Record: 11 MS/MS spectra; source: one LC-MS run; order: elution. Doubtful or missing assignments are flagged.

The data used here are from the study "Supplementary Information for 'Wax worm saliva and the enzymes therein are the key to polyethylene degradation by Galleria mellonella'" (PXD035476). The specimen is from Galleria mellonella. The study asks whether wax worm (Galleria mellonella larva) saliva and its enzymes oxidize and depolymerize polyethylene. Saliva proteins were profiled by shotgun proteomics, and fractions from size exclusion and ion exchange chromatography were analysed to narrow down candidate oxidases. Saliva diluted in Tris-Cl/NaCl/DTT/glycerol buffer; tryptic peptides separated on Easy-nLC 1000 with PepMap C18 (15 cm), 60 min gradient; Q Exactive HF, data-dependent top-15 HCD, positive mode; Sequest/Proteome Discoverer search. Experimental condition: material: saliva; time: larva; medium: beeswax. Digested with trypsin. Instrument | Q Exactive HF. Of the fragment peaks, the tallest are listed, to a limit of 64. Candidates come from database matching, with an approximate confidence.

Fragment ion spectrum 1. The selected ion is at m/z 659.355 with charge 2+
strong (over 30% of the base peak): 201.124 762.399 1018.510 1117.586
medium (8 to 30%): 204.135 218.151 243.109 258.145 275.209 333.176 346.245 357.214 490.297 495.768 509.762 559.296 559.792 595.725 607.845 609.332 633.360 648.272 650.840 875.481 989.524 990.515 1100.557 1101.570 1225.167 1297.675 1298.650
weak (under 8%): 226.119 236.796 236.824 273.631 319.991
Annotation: 201.124: b2, 243.109: int(GAN), 258.145: b3, 275.209: y2, 490.297: y4, 559.296: y10++, 559.792: y10++ M+1, 633.360: y5, 650.840: precursor-NH3++, 762.399: y6, 875.481: y7, 989.524: y8, 1100.557: y10-NH3, 1117.586: y10
Candidates:
1) TVGANLEE[+14.0157]TNKK - 0.85
2) something unlisted - 0.15
Observed mass: 1316.695 Da; Order not fixed by the main ion series: T1-V2, T9-N10

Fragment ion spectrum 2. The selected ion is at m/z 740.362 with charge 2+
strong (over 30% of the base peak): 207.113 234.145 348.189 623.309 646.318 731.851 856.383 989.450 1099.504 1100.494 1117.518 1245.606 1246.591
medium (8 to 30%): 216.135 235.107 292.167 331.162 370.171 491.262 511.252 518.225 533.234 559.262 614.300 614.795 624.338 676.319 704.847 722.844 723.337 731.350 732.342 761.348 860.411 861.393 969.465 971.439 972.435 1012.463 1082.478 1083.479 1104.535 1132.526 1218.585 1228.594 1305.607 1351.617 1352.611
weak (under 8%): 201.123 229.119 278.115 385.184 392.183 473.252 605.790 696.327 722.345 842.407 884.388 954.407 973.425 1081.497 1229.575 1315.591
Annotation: 201.123: int(EV-CO), 207.113: a2, 216.135: y2-H2O, 229.119: int(EV), 234.145: y2, 235.107: b2, 278.115: int(YN), 292.167: int(YK), 331.162: y3-NH3, 348.189: y3, 473.252: b4-H2O, 491.262: b4, 511.252: y4, 559.262: y9++, 614.300: y10-H2O++, 614.795: b10-H2O++, 623.309: y10++, 624.338: y5, 696.327: y11-NH3++, 704.847: y11++, 731.350: precursor-H2O++, 731.851: precursor-NH3++, 761.348: y6, 842.407: y7-H2O, 856.383: b7, 860.411: y7, 969.465: b8, 971.439: y8-H2O, 972.435: y8-NH3, 989.450: y8, 1099.504: y9-H2O, 1100.494: y9-NH3, 1104.535: a9, 1117.518: y9, 1132.526: b9, 1218.585: a10, 1228.594: y10-NH3, 1245.606: y10, 1246.591: b10, 1315.591: b11-H2O
Candidates:
1) AYKQEVDLYNSK with a sodium ion in place of a proton (+21.982 Da); the site is not settled - 0.90
Observed mass: 1478.709 Da

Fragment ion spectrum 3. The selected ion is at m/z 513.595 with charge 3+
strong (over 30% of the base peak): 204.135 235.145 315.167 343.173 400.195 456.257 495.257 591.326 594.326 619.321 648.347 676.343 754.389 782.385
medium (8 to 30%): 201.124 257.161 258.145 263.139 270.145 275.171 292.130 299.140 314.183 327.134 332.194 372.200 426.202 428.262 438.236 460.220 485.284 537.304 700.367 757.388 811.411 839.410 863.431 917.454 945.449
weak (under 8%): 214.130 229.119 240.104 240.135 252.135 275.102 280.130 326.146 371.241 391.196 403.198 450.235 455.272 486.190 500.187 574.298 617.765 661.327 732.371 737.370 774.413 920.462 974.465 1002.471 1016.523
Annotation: nothing assigned
Candidates: unassigned
Observed mass: 1537.763 Da

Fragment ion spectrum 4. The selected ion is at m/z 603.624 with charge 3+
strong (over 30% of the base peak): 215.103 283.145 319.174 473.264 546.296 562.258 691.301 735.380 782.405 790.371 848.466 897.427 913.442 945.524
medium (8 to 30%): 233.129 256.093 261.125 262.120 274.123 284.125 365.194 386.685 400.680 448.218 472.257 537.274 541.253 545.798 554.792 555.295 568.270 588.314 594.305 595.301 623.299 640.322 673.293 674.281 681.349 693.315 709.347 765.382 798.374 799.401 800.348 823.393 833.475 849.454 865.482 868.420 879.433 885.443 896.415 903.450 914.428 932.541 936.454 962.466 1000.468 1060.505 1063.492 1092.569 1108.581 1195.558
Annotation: 215.103: b2, 261.125: y2-NH3, 284.125: b3-H2O, 588.314: y5-CH4SO, 790.371: b8-H2O, 879.433: y7-CH4SO, 936.454: y8-CH4SO, 1000.468: y8
Candidates:
1) VDSALQGHGQYM[+15.9949]LNMK via the M+1 peak - 0.25
2) VDSALQGHGQYMLNM[+15.9949]K via the M+1 peak - 0.15
3) something unlisted - 0.60
The peaks do not settle the modification site.
Observed mass: 1807.850 Da (M+1 peak)

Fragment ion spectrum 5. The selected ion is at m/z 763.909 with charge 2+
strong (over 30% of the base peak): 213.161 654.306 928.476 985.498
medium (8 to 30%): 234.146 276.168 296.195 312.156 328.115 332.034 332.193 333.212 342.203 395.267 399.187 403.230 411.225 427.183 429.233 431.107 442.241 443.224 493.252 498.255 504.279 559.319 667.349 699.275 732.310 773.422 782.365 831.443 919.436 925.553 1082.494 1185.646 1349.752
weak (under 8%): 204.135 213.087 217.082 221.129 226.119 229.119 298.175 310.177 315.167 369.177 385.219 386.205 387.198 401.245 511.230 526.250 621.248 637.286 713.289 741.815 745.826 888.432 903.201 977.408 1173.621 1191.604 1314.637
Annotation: nothing assigned
Candidates: not identified
Observed mass: 1525.803 Da

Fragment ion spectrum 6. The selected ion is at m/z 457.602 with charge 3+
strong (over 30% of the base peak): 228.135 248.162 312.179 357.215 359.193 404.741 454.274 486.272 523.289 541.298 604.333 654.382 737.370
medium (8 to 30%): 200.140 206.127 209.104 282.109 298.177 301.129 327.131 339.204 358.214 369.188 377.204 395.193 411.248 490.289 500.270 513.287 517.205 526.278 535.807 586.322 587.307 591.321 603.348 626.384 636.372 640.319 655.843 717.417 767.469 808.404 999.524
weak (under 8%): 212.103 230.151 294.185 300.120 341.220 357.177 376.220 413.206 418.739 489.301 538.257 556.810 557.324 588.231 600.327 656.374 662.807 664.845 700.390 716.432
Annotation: 200.140: int(LN-CO), 228.135: int(LN), 230.151: y2-H2O, 248.162: y2, 282.109: int(DPS-H2O), 298.177: int(PSL), 300.120: int(DPS), 339.204: b3-H2O, 341.220: int(LLN), 357.177: int(NIQ[+0.9840]), 357.215: b3, 359.193: y3-H2O, 377.204: y3, 413.206: int(LDPS), 490.289: y4, 523.289: b5-H2O, 541.298: b5, 586.322: y5-H2O, 587.307: y5-NH3, 604.333: y5, 636.372: b6-H2O, 654.382: b6, 700.390: y6-NH3, 717.417: y6, 767.469: b7
Candidates:
1) KLDPSLLNIQ[+0.9840]TK - 0.85
2) KLDPSLLN[+0.9840]IQTK - 0.10
The peaks do not settle the modification site.
Observed mass: 1369.784 Da; Order not fixed by the main ion series: K1-D3, P4-S5, T11-K12

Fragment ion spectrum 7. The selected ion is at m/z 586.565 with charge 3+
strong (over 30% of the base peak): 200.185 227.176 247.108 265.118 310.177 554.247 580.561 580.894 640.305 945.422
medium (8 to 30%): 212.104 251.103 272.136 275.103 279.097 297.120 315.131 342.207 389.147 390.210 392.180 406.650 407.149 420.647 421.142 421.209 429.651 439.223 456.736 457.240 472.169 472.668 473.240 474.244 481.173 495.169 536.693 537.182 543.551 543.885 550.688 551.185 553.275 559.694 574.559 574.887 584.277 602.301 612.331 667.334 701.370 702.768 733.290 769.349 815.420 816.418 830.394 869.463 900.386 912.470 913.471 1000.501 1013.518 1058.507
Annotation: 265.118: a2, 272.136: y2-NH3, 275.103: b2-H2O, 389.147: b3-H2O, 390.210: y3, 407.149: b3, 543.551: y13+++, 543.885: y13+++ M+1, 553.275: y4, 580.561: precursor-H2O+++, 580.894: precursor-NH3+++, 640.305: y5, 733.290: y12++, 769.349: y6, 900.386: y7
Candidates:
1) EYNVEANMESYTNR, carrying a calcium ion in place of two protons (+37.947 Da) at an undetermined site - 0.90
Observed mass: 1756.673 Da

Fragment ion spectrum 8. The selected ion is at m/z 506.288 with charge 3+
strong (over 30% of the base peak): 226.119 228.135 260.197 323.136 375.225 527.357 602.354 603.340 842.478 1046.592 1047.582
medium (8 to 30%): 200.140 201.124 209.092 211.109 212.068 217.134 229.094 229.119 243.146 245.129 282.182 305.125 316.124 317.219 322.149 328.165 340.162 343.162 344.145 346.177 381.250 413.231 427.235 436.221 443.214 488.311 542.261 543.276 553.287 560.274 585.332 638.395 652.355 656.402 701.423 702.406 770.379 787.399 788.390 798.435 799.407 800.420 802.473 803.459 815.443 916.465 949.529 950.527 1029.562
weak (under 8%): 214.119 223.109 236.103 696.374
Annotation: 200.140: a2, 211.109: b2-NH3, 228.135: b2, 260.197: y2, 328.165: int(PFT-H2O), 344.145: int(N[+0.9840]ID), 346.177: int(PFT), 375.225: y3, 443.214: int(VN[+0.9840]ID), 488.311: y4, 560.274: int(PFTVN[+0.9840]), 585.332: y5-H2O, 603.340: y5, 696.374: b6-H2O, 702.406: y6, 803.459: y7, 815.443: b7, 950.527: y8, 1029.562: y9-H2O, 1047.582: y9
Candidates:
1) LNNKPFTVN[+0.9840]IDIK - 0.90
Observed mass: 1515.842 Da; Order not fixed by the main ion series: L1-N2, N3-K4, I12-K13

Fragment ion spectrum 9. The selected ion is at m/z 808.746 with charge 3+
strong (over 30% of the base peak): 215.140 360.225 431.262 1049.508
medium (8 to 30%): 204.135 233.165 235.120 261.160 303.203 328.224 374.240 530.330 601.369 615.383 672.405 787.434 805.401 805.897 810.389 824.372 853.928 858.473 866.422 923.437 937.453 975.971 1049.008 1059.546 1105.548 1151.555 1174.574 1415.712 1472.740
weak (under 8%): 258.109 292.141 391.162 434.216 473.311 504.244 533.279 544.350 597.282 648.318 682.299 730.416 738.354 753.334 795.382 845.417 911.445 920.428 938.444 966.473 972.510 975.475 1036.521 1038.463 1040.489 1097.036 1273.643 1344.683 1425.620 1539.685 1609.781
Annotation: nothing assigned
Candidates: unknown
Observed mass: 2423.216 Da

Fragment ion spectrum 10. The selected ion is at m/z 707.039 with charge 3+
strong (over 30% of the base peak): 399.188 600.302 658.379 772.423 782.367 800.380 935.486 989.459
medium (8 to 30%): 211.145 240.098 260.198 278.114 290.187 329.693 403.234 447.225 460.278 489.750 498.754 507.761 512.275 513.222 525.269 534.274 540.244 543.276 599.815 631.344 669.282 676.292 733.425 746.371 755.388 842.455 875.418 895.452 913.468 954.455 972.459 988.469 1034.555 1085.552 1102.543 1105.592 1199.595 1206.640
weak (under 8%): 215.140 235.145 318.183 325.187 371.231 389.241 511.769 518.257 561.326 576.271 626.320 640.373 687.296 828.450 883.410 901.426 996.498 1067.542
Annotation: 215.140: int(IT), 240.098: b2-H2O, 260.198: y2, 278.114: int(YN), 329.693: y6++, 371.231: y3-H2O, 389.241: y3, 399.188: int(PTAE), 460.278: y4, 498.754: b9-H2O++, 507.761: b9++, 512.275: int(PTAEI), 534.274: b10-H2O++, 540.244: b5-H2O, 543.276: b10++, 561.326: y5, 640.373: y6-H2O, 658.379: y6, 669.282: b6-H2O, 687.296: b6, 755.388: y7-NH3, 772.423: y7, 782.367: b7-H2O, 800.380: b7, 895.452: b8-H2O, 913.468: b8, 935.486: y8, 996.498: b9-H2O, 1034.555: y9, 1067.542: b10-H2O, 1085.552: b10, 1105.592: y10, 1206.640: y11
Candidates:
1) EQGKN[+0.9840]ELITAVYNPTAEIK - 0.90
Observed mass: 2118.095 Da; Order not fixed by the main ion series: E1-E6, I18-K19

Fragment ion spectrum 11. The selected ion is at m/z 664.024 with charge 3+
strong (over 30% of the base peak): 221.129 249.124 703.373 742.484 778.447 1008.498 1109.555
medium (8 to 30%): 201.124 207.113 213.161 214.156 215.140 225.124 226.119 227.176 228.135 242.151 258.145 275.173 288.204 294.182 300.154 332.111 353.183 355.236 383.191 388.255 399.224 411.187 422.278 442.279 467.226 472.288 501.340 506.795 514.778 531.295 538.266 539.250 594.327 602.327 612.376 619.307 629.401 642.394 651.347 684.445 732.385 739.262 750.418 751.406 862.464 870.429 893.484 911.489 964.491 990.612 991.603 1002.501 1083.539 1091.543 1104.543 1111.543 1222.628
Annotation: 214.156: a2, 225.124: b2-NH3, 242.151: b2, 294.182: y2, 300.154: int(N[+0.9840]AI), 332.111: int(TN[+0.9840]D), 353.183: b3-NH3, 399.224: int(N[+0.9840]AIV), 422.278: y3, 467.226: b4-H2O, 538.266: b5-H2O, 539.250: b5-NH3, 594.327: y5, 651.347: b6-H2O, 750.418: b7-H2O, 751.406: b7-NH3, 778.447: y7, 893.484: y8, 1008.498: y9, 1091.543: y10-H2O, 1109.555: y10, 1222.628: y11
Candidates:
1) QLQN[+0.9840]AIVLTN[+0.9840]DLAGDKFK - 0.75
2) QLQ[+0.9840]NAIVLTN[+0.9840]DLAGDKFK - 0.10
3) Q[+0.9840]LQNAIVLTN[+0.9840]DLAGDKFK - 0.10
The peaks do not settle the modification site.
Observed mass: 1989.050 Da